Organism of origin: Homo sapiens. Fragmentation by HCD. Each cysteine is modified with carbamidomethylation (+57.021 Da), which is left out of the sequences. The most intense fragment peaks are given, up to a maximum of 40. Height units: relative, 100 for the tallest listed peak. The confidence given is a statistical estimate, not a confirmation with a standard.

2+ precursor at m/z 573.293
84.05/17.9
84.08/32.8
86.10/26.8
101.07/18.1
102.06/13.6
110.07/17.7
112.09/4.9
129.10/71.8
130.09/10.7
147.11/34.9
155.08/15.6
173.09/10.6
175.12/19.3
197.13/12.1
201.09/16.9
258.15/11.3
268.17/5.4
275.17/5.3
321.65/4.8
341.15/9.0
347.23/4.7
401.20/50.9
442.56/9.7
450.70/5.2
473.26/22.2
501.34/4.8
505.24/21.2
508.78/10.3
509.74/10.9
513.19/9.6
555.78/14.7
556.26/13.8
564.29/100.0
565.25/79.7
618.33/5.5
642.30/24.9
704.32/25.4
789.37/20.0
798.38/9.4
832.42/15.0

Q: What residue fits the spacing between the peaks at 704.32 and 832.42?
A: Measured gap 128.10 versus residue mass 128.09: a match to lysine (K).

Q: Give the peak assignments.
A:
m/z 147.11: y1
m/z 275.17: y2
m/z 704.32: y6
m/z 832.42: y7
m/z 473.26: y8++
m/z 508.78: y9++
m/z 201.09: b2
m/z 129.10: y1-H2O
m/z 130.09: y1-NH3
m/z 258.15: y2-NH3
m/z 102.06: a1
m/z 173.09: a2
m/z 564.29: precursor-H2O++
m/z 84.05: Imm-E-H2O
m/z 84.08: Imm-K-NH3
m/z 86.10: Imm-L/I
m/z 101.07: Imm-Q

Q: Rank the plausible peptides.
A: EALKDEANQK
Est. probability: 0.99
Other contenders: none

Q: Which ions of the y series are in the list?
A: y1, y2, y6, y7, y8 and y9.

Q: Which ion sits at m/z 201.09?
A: m/z 201.09 is labelled b2, which refers to the first 2 residues (EA), charge 1+.

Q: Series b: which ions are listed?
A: b2.